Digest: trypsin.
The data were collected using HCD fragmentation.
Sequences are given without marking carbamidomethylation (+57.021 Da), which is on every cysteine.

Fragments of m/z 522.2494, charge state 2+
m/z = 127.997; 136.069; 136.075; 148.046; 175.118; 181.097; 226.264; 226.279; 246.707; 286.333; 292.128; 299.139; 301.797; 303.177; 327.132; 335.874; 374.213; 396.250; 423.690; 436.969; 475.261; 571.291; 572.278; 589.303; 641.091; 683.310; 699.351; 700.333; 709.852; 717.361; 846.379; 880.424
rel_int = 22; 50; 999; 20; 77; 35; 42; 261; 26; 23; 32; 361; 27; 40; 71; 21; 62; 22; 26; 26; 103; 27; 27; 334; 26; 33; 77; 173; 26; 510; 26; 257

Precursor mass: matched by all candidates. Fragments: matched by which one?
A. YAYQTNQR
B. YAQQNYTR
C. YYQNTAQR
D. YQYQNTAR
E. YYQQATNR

Choice C (YYQNTAQR).

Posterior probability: 0.99
Annotation: 175.118 [y1], 303.177 [y2], 374.213 [y3], 475.261 [y4], 589.303 [y5], 717.361 [y6], 880.424 [y7], 327.132 [b2], 571.291 [y5-H2O], 572.278 [y5-NH3], 699.351 [y6-H2O], 700.333 [y6-NH3], 299.139 [a2], 292.128 [internal YQ], 136.075 [immonium Y]